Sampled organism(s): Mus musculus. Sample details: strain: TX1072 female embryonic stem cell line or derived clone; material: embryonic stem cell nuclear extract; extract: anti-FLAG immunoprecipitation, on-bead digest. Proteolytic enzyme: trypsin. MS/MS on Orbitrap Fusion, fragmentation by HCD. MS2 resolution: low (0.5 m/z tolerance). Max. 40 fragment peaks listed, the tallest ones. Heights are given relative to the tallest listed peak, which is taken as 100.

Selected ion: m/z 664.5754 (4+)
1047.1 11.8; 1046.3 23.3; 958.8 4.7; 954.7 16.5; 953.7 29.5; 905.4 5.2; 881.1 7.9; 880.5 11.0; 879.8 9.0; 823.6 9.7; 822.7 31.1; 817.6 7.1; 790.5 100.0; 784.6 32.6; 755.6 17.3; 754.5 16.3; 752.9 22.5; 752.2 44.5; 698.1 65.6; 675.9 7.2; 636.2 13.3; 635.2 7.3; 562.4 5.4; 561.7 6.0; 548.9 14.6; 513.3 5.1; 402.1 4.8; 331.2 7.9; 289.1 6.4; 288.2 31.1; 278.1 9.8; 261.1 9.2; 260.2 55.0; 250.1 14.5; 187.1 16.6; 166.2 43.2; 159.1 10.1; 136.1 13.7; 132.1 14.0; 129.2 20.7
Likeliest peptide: TWNYGQFDHGVLDACLYILDRR (90%)
PTMs: none | Elemental formula: C120H175N33O34S | Precursor error: +0.9 ppm | Bond coverage: 9 of 21 | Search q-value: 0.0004 | From protein: Protein-glutamine gamma-glutamyltransferase K (Tgm1, Q9JLF6) | Organism: Mus musculus | Measured neutral mass: 2654.272 Da | Order not fixed by the main ion series: T1-W2, G5-Q6, H9-V11, L12-D13, A14-D20
Fragment matches:
790.5 → y20+++
698.1 → y18+++
260.2 → a2
752.2 → y19+++
166.2 → y2++
822.7 → y14++
288.2 → b2
953.7 → y16++
1046.3 → y18++
548.9 → y14+++
136.1 → Imm-Y
636.2 → y16+++
159.1 → Imm-W
879.8 → y15++
331.2 → y2
675.9 → y11++
817.6 → y6-H2O
561.7 → y9++
402.1 → b3